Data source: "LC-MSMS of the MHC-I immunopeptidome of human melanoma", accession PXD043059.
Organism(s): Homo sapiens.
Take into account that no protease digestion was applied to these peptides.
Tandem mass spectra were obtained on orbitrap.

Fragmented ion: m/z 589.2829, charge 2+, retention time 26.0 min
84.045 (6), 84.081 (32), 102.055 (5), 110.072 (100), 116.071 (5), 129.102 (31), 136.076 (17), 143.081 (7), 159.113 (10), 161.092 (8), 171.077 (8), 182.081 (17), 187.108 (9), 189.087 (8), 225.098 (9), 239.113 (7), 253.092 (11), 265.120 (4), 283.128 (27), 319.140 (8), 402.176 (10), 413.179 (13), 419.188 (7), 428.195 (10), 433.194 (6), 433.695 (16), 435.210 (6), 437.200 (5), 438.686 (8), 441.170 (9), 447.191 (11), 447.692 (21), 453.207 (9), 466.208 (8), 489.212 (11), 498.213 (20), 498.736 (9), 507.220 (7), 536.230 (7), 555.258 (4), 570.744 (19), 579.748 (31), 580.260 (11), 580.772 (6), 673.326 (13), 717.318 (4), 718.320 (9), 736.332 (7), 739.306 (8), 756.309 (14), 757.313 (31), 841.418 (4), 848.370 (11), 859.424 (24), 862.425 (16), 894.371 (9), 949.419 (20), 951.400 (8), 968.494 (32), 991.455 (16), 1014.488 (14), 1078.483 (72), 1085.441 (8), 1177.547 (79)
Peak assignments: y1+ +Y (182.081) | y2+ +H (319.140) | y7+ (862.425) | y8+ +E (991.455) | y9+ +S (1078.483) | b2+ +VS (187.108) | b6+ (673.326) | b8+ +VS (859.424) | b8-H2O+ (841.418) | a2+ (159.113) | precursor-NH3++ (580.772) | imm E-H2O (84.045) | imm E (102.055) | imm H (110.072) | imm Y (136.076)
Proposed peptides:
#1 VSENSRVSHY: confident, 99%
Mods: none; Molecular formula: C49H76N16O18; Monoisotopic mass: 1176.5523 Da; Precursor mass error: -0.9 ppm; Explained intensity: 32%; Cleavages seen: 6 of 9; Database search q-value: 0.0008; Order not shown by the fragments: N4-R6, V7-S8